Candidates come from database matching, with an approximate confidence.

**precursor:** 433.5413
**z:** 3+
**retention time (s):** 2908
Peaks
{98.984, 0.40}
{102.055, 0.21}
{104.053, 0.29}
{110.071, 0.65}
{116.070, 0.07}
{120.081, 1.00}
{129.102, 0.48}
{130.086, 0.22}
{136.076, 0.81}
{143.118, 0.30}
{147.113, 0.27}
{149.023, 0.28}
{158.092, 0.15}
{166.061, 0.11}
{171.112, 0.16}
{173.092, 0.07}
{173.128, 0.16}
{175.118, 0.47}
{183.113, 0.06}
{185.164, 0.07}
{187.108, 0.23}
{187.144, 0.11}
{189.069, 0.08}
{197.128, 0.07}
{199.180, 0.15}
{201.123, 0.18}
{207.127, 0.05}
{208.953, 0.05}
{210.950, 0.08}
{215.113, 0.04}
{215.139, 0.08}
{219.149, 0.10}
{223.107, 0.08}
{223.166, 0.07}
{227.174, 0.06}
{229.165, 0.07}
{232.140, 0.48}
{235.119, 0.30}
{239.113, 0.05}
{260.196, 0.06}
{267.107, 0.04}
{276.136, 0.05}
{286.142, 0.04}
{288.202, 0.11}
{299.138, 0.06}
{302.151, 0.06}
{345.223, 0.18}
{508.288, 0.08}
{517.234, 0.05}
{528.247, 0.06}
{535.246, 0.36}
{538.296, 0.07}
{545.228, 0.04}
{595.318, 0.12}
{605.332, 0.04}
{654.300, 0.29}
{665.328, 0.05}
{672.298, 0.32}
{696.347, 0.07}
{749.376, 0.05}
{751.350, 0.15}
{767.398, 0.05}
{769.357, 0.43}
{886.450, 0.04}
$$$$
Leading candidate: MGLLDPHTSDGR
How sure: 0.99
Mods: none | Monoisotopic mass: 1297.6085 Da | Error: -4.9 ppm | Explained intensity: 33% | Bond coverage: 7 of 11 | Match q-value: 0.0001
Fragment matches: 175.118 -> y1 | 232.140 -> y2 | 535.246 -> y5 | 672.298 -> y6 | 769.357 -> y7 | 189.069 -> b2 | 302.151 -> b3 | 158.092 -> y1-NH3 | 215.113 -> y2-NH3 | 517.234 -> y5-H2O | 654.300 -> y6-H2O | 751.350 -> y7-H2O | 104.053 -> imm M | 110.071 -> imm H

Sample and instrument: Biological source: Schistosoma mansoni. Recorded for this sample: material: male posterior third (back end); time: adult, 45 days after mouse infection; sex: male. The protease here was trypsin.